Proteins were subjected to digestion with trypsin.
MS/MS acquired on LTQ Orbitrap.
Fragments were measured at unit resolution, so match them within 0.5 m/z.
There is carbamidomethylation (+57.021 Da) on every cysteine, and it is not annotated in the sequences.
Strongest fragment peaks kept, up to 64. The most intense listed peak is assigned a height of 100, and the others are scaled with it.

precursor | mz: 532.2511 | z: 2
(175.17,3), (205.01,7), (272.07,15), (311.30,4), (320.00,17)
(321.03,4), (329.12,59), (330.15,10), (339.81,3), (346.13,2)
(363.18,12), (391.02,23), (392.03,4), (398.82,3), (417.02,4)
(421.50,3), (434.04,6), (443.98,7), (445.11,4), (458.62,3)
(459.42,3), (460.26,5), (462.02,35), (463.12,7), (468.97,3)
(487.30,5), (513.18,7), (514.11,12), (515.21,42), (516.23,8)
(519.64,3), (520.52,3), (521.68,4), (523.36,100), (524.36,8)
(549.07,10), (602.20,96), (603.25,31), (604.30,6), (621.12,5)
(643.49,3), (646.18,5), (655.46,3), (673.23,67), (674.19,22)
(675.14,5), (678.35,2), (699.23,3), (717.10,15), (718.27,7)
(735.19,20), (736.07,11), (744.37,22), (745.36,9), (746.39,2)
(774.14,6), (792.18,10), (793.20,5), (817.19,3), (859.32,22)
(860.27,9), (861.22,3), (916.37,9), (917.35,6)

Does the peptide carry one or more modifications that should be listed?
The answer is no.

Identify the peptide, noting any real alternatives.
#1 FGDAASWGPR (99%)

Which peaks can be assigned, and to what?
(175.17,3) [?], (205.01,7) [b2], (272.07,15) [y2], (311.30,4) [?], (320.00,17) [b3]
(321.03,4) [?], (329.12,59) [y3], (330.15,10) [?], (339.81,3) [?], (346.13,2) [?]
(363.18,12) [?], (391.02,23) [b4], (392.03,4) [b4 13C], (398.82,3) [?], (417.02,4) [?]
(421.50,3) [?], (434.04,6) [?], (443.98,7) [?], (445.11,4) [?], (458.62,3) [y9^2]
(459.42,3) [?], (460.26,5) [?], (462.02,35) [b5], (463.12,7) [b5 13C], (468.97,3) [?]
(487.30,5) [?], (513.18,7) [?], (514.11,12) [?], (515.21,42) [y4], (516.23,8) [y4 13C]
(519.64,3) [?], (520.52,3) [?], (521.68,4) [?], (523.36,100) [prec-18^2], (524.36,8) [?]
(549.07,10) [b6], (602.20,96) [y5], (603.25,31) [y5 13C], (604.30,6) [?], (621.12,5) [?]
(643.49,3) [?], (646.18,5) [?], (655.46,3) [?], (673.23,67) [y6], (674.19,22) [y6 13C]
(675.14,5) [?], (678.35,2) [?], (699.23,3) [?], (717.10,15) [b7-18], (718.27,7) [b7-18 13C]
(735.19,20) [b7], (736.07,11) [b7 13C], (744.37,22) [y7], (745.36,9) [y7 13C], (746.39,2) [?]
(774.14,6) [b8-18], (792.18,10) [b8], (793.20,5) [b8 13C], (817.19,3) [?], (859.32,22) [y8]
(860.27,9) [y8 13C], (861.22,3) [?], (916.37,9) [y9], (917.35,6) [y9 13C]